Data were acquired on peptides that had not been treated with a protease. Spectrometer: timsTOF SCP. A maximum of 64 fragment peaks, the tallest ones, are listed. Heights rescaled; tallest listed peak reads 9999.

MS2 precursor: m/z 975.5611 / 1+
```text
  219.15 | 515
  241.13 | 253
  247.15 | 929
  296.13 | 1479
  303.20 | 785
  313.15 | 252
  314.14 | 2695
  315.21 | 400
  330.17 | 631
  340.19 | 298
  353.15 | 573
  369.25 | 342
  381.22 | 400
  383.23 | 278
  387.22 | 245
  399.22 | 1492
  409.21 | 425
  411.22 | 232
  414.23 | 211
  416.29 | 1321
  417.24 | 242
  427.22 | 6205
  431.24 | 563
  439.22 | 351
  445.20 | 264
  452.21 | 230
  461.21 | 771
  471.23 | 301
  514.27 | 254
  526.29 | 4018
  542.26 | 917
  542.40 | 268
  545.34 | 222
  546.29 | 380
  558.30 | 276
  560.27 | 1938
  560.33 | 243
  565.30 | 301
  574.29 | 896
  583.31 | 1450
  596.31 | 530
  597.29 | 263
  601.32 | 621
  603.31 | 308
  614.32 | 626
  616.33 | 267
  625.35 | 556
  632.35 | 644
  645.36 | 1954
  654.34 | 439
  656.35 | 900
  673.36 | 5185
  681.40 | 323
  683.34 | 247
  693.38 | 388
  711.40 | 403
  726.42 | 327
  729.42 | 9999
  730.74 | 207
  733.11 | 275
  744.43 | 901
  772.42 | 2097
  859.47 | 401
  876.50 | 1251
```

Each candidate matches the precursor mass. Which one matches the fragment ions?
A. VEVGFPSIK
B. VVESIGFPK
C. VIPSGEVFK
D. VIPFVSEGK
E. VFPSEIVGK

Choose E, VFPSEIVGK. The number of matched b and y ions is 1 for A, 1 for B, 2 for C, 2 for D and 10 for E.

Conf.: 99%
Assigned peaks:
- 303.20: y3
- 416.29: y4
- 545.34: y5
- 729.42: y7
- 876.50: y8
- 247.15: b2
- 431.24: b4
- 560.27: b5
- 673.36: b6
- 772.42: b7
- 711.40: y7-H2O
- 859.47: y8-NH3
- 542.26: b5-H2O
- 219.15: a2
- 645.36: a6
- 744.43: a7
- 296.13: internal PSE-H2O
- 314.14: internal PSE
- 330.17: internal SEI
- 399.22: internal EIVG
- 427.22: internal PSEI
- 461.21: internal FPSE
- 526.29: internal PSEIV
- 583.31: internal PSEIVG